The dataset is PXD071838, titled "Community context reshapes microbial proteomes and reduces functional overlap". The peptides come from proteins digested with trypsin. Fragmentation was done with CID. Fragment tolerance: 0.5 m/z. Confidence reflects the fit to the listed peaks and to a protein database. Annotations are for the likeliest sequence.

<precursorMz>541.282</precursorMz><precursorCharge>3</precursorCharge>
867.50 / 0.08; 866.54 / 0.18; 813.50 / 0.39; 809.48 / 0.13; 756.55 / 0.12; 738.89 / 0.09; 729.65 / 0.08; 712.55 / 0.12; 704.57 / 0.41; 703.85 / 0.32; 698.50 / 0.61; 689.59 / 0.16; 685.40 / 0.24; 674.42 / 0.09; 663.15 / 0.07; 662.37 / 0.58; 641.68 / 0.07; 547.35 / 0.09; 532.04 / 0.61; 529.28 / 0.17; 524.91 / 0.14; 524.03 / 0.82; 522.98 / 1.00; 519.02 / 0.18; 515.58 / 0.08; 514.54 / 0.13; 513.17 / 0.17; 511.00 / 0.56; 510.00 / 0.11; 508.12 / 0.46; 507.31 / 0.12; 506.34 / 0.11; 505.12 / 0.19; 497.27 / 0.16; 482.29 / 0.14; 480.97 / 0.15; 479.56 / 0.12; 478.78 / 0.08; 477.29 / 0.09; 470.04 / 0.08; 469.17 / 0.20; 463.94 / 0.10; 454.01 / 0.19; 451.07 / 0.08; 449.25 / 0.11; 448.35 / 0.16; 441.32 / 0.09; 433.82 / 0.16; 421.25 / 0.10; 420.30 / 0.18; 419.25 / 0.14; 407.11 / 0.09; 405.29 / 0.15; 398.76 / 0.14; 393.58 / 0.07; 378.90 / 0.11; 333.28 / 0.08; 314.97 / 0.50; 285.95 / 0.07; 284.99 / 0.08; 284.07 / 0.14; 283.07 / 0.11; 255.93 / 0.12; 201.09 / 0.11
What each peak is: y3 333.28, y4 448.35, y5 547.35, y6 662.37, y7 809.48, y7++ 405.29, y8 866.54, y8++ 433.82, y12++ 641.68, y13++ 698.50, b4 441.32, b6 685.40, b7 756.55, b7++ 378.90, b8 813.50, b9++ 480.97, b10-H2O++ or y5-H2O 529.28, y8 M+1 867.50
Proposed peptides: {"LILTDEAGFDVDSVK": "99%"}
Elemental formula: C72H116N16O26
Calculated monoisotopic mass: 1620.8247 Da
Explained intensity: 28%
Cleavages seen: 10 of 14
Protein match: Alpha-glucosidase (SAMN02745229_02844, A0A1M5ZZ77)
Species: Butyrivibrio fibrisolvens
Precursor neutral mass: 1620.824 Da